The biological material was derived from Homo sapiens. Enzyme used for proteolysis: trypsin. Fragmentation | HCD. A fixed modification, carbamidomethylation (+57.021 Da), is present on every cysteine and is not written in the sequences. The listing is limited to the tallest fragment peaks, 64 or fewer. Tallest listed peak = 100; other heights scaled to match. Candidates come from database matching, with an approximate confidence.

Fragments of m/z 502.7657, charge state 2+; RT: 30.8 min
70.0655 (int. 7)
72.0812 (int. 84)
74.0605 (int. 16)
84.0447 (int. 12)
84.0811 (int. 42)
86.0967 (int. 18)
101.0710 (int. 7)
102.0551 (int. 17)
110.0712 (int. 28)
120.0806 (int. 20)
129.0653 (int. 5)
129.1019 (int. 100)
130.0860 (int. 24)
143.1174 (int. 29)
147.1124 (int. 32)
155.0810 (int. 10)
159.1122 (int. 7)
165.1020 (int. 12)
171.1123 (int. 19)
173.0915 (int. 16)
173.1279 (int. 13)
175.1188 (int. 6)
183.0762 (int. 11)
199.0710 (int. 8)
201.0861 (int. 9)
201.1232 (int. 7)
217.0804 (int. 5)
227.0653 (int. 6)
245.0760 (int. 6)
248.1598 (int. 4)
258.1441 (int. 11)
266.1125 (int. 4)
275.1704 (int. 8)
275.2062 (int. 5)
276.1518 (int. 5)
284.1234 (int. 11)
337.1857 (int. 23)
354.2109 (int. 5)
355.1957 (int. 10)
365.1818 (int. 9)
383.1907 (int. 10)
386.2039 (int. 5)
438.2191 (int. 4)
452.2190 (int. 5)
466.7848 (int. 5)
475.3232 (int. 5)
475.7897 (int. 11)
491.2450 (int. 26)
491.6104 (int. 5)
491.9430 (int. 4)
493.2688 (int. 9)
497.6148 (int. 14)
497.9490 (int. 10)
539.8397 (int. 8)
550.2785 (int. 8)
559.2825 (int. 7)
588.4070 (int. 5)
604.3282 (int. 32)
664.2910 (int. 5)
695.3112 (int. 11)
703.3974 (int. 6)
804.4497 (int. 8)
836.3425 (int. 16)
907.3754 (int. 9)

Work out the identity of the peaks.
- 147.1124: y1 +K
- 275.1704: y2 +Q
- 491.2450: y4 +SE
- 604.3282: y5 +I
- 703.3974: y6 +V
- 804.4497: y7 +T
- 201.0861: b2 +EA
- 129.1019: y1-H2O
- 130.0860: y1-NH3
- 258.1441: y2-NH3
- 386.2039: y3-H2O
- 183.0762: b2-H2O
- 284.1234: b3-H2O
- 383.1907: b4-H2O
- 102.0551: a1
- 173.0915: a2
- 72.0812: imm V
- 74.0605: imm T
- 84.0447: imm E-H2O
- 84.0811: imm K-NH3
- 86.0967: imm L/I
- 101.0710: imm Q

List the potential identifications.
1. EATVISEQK: 99%

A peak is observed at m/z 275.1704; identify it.
m/z 275.1704, ion y2, the last 2 residues (QK), charge 1+.

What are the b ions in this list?
b2.